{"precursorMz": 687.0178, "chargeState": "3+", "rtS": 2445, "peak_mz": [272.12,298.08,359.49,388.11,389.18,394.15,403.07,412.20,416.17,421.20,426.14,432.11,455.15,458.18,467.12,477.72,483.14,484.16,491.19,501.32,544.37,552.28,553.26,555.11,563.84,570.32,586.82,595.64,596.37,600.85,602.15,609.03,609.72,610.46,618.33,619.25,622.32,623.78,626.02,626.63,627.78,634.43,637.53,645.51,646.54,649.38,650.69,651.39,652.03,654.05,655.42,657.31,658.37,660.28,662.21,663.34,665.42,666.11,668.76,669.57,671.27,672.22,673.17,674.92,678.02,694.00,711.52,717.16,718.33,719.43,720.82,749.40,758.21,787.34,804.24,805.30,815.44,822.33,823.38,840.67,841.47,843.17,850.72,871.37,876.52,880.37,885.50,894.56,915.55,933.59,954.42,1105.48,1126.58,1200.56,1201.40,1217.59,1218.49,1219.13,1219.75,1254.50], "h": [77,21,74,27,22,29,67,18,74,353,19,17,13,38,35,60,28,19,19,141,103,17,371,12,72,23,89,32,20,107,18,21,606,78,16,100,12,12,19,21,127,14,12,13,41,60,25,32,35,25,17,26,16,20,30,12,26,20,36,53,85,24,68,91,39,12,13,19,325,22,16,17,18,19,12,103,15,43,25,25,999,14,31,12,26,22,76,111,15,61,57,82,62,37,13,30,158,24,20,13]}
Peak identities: 272.12 is y2, 416.17 is y4, 673.17 is y6, 841.47 is y8, 421.20 is y8++, 954.42 is y9, 477.72 is y9++, 1126.58 is y11, 563.84 is y11++, 627.78 is y12++, 671.27 is y13++, 619.25 is b3, 718.33 is b4, 805.30 is b5, 933.59 is b6, 1105.48 is b8, 553.26 is b8++, 1218.49 is b9, 609.72 is b9++, 822.33 is b13++, 894.56 is b15++, 1200.56 is b9-H2O, 600.85 is b9-H2O++, 544.37 is y5 or b8-H2O++, 719.43 is b4 iso1, 1201.40 is b9-H2O iso1
Top candidate: [TMTpro]-GEQVSQN[Deamidated]GLPAEQGSPR
Confidence: 95%
Modified residues: a TMTpro tag on the N-terminus and deamidation on N7 | Molecular formula: C79[13C]7H140N24[15N]2O32 | Monoisotopic mass: 2058.0303 Da | Precursor error: +0.6 ppm | Share of listed intensity explained: 67% | Bonds covered: 9 of 16 | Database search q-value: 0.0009 | Order not shown by the fragments: G1-Q3, N7-G8, P10-A11, E12-Q13, G14-S15, P16-R17

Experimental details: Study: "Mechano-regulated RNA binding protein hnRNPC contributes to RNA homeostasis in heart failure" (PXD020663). This sample is of Homo sapiens origin. FASP tryptic digestion, TMTpro 16-plex or TMT 10-plex labelling, basic reversed-phase prefractionation into 10 concatenated fractions, nanoLC on C18 Orbitrap Fusion Lumos, data-dependent SPS-MS3 reporter quantitation. Protein digestion was performed with trypsin. Note that the data were acquired on Orbitrap Fusion Lumos with CID fragmentation. Low-resolution MS/MS; allow 0.5 m/z on fragment masses.